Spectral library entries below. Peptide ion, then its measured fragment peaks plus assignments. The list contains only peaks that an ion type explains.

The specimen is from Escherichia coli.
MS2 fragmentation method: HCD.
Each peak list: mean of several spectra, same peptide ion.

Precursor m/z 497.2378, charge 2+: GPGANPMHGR
#1 101.071: 9 "GA-28 internal"
#2 104.053: 17 "immonium M"
#3 110.071: 39 "immonium H"
#4 112.087: 7 "immonium R-17"
#5 127.087: 39 "a2"
#6 129.066: 6 "GA internal"
#7 155.082: 32 "b2"
#8 158.092: 8 "y1-17"
#9 175.119: 36 "y1"
#10 194.093: 4 "b3-18"
#11 195.089: 5 "HG internal"
#12 212.103: 30 "b3"
#13 226.119: 18 "PGA internal"
#14 232.141: 16 "y2"
#15 255.145: 26 "a4"
#16 283.140: 11 "b4"
#17 299.150: 9 "y5^2+"
#18 369.200: 17 "y3"
#19 380.157: 8 "b5-17"
#20 397.182: 6 "b5"
#21 468.727: 9 "y9^2+"
#22 500.240: 9 "y4"
#23 580.267: 10 "y5-17"
#24 597.293: 100 "y5"
#25 694.311: 7 "y6-17"
#26 711.336: 34 "y6"
#27 782.372: 11 "y7"
#28 822.371: 4 "y8-17"
#29 839.394: 38 "y8"
Confidence: almost certain, 99%

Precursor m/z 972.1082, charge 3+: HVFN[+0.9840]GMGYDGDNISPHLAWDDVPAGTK
#1 110.072: 50 "immonium H"
#2 120.081: 6 "immonium F"
#3 129.102: 13 "y1-18"
#4 130.086: 5 "y1-17"
#5 136.076: 7 "immonium Y"
#6 147.113: 11 "y1"
#7 207.124: 5 "PH-28 internal"
#8 209.139: 99 "a2"
#9 226.118: 5 "PAG internal"
#10 235.119: 14 "PH internal"
#11 237.134: 100 "b2"
#12 248.161: 6 "y2"
#13 305.181: 14 "y3"
#14 327.166: 6 "PAGT internal"
#15 366.192: 23 "b3-18"
#16 376.219: 5 "y4"
#17 384.202: 13 "b3"
#18 455.262: 6 "y5-18"
#19 473.271: 79 "y5"
#20 499.230: 19 "b4"
#21 556.251: 4 "b5"
#22 572.341: 25 "y6"
#23 655.333: 8 "y12^2+"
#24 703.856: 16 "y13^2+"
#25 711.292: 4 "b13^2+"
#26 744.310: 5 "b7"
#27 747.378: 5 "y14^2+"
#28 802.393: 10 "y8"
#29 860.937: 6 "y16^2+"
#30 871.865: 12 "b16^2+"
#31 907.380: 8 "b8"
#32 928.405: 6 "b17^2+"
#33 946.960: 7 "y18^2+"
#34 963.930: 9 "b18^2+"
#35 966.108: 6 "precursor-18^3+"
#36 988.472: 19 "y9"
#37 1022.402: 10 "b9"
#38 1059.511: 31 "y10"
#39 1171.998: 9 "b21^2+"
#40 1194.450: 9 "b11"
#41 1208.551: 12 "y23^2+"
#42 1266.067: 7 "y24^2+"
#43 1308.493: 11 "b12"
#44 1330.589: 5 "y25-18^2+"
#45 1339.591: 23 "y25^2+"
#46 1406.705: 24 "y13"
#47 1421.585: 7 "b13"
#48 1490.598: 6 "b14-18"
#49 1493.739: 13 "y14"
#50 1508.610: 11 "b14"
Confidence: almost certain, 99%

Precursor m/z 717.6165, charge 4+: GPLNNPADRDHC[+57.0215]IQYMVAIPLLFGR
#1 199.181: 3 "LL-28 internal"
#2 227.176: 2 "LL internal"
#3 228.135: 7 "LN internal"
#4 232.141: 3 "y2"
#5 233.165: 3 "LF-28 internal"
#6 242.150: 3 "IQ internal"
#7 261.159: 4 "LF internal"
#8 268.166: 2 "b3"
#9 351.719: 17 "y6^2+"
#10 362.182: 3 "y3-17"
#11 379.209: 8 "y3"
#12 492.293: 19 "y4"
#13 530.248: 5 "b14^3+"
#14 605.378: 12 "y5"
#15 674.291: 5 "b12^2+"
#16 702.430: 100 "y6"
#17 730.839: 6 "b13^2+"
#18 786.357: 3 "b14-17^2+"
#19 794.869: 28 "b14^2+"
#20 815.516: 5 "y7"
#21 867.893: 4 "b15-17^2+"
#22 876.400: 38 "b15^2+"
#23 886.554: 8 "y8"
#24 941.921: 27 "b16^2+"
#25 991.456: 16 "b17^2+"
#26 1026.974: 17 "b18^2+"
#27 1050.499: 2 "b10"
Confidence: almost certain, 99%

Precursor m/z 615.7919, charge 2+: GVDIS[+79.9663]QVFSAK
#1 200.139: 7 "y2-18"
#2 201.124: 45 "y2-17"
#3 218.150: 18 "y2"
#4 229.118: 9 "DI internal"
#5 235.108: 11 "FS internal"
#6 272.124: 62 "b3"
#7 305.182: 46 "y3"
#8 374.703: 7 "y7-98^2+"
#9 431.246: 16 "y8-98^2+"
#10 452.250: 59 "y4"
#11 488.759: 43 "y9-98^2+"
#12 551.319: 25 "y5"
#13 582.287: 6 "b6-98"
#14 662.352: 8 "y6-17"
#15 679.378: 14 "y6"
#16 681.356: 9 "b7-98"
#17 748.398: 75 "y7-98"
#18 846.372: 47 "y7"
#19 861.483: 51 "y8-98"
#20 976.508: 100 "y9-98"
#21 1074.485: 18 "y9"
Confidence: almost certain, 99%